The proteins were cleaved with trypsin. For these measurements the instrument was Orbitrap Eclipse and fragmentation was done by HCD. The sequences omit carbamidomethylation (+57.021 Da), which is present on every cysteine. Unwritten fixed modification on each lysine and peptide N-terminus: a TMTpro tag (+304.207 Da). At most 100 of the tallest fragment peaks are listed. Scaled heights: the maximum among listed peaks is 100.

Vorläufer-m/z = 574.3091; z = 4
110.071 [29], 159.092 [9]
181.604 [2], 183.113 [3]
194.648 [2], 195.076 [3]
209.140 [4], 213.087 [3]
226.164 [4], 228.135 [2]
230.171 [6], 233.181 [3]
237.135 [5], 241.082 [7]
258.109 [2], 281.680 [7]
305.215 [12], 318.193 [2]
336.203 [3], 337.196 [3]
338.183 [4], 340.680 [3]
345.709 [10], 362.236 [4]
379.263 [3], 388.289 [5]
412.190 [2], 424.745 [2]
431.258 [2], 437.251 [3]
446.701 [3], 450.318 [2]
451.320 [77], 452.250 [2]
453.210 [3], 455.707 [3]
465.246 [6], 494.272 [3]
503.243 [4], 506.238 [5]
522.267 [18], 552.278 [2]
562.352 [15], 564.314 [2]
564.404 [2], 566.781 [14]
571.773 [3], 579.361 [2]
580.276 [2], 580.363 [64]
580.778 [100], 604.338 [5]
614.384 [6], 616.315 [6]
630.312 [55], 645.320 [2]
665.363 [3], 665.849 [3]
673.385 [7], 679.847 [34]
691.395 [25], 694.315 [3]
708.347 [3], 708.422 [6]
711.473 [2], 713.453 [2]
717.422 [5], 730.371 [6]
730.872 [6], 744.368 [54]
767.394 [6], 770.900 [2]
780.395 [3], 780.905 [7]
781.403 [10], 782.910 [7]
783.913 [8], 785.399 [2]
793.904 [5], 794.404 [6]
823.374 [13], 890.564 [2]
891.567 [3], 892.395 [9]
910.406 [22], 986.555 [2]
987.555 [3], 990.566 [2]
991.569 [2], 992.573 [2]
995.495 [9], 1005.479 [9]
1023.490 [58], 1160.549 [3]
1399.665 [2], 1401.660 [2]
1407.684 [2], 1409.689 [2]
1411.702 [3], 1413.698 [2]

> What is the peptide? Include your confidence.
GCWDSIHVVEVQEK
P(correct): 99%

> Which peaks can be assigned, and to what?
* 451.32 = y1
* 226.16 = y1^2
* 580.36 = y2
* 708.42 = y3
* 362.24 = b1
* 522.27 = b2
* 708.35 = b3
* 823.37 = b4
* 910.41 = b5
* 1023.49 = b6
* 1160.55 = b7
* 580.78 = b7^2
* 630.31 = b8^2
* 679.85 = b9^2
* 744.37 = b10^2
* 793.90 = b11^2
* 562.35 = y2-H2O
* 281.68 = y2-H2O^2
* 691.40 = y3-NH3
* 345.71 = y3-H2O^2
* 892.40 = b5-H2O
* 1005.48 = b6-H2O
* 571.77 = b7-H2O^2
* 494.27 = a2
* 995.50 = a6
* 209.14 = int(HV-CO)
* 228.14 = int(VQ)
* 237.14 = int(HV)
* 258.11 = int(QE)
* 336.20 = int(HVV)
* 338.18 = int(SIH)
* 437.25 = int(SIHV)
* 453.21 = int(DSIH)
* 465.25 = int(HVVE)
* 110.07 = imm. H
* 159.09 = imm. W
* 305.22 = cleaved tag
* 794.40 = b11^2+i

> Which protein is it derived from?
F-actin-capping protein subunit beta (Capzb, P47757), residues 146 to 159.